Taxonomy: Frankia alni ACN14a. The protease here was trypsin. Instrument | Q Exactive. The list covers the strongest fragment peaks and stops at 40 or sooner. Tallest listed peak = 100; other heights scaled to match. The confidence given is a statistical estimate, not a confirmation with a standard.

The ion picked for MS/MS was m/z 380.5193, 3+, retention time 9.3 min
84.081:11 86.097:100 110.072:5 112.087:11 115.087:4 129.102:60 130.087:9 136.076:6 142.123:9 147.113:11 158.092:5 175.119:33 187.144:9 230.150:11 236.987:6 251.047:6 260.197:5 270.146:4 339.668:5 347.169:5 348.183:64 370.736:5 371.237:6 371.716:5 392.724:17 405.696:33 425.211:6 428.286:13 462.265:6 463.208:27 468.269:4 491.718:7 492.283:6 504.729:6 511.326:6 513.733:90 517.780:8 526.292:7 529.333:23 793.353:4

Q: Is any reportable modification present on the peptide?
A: None.

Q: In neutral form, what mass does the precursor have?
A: Taking the proton mass 1.00728 off the m/z and then multiplying by 3 gives 1138.536 Da.

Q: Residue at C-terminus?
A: That is arginine (R).

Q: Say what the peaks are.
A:
175.12 → y(1)
425.21 → y(3)
348.18 → y(5)^2+
405.70 → y(6)^2+
463.21 → y(7)^2+
513.73 → y(8)^2+
158.09 → y(1)-NH3
339.67 → y(5)-NH3^2+
793.35 → y(6)-NH3
504.73 → y(8)-H2O^2+
187.14 → a(2)
86.10 → imm. L/I
112.09 → imm. R-NH3
136.08 → imm. Y

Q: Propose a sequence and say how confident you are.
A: {"ITDDNRYSR": "99%"}

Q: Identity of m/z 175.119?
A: The peak at m/z 175.119 belongs to y(1), i.e. the last residue (R), charge 1+.

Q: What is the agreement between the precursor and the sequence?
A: Against the calculated m/z of 380.5195, the error is -0.6 ppm.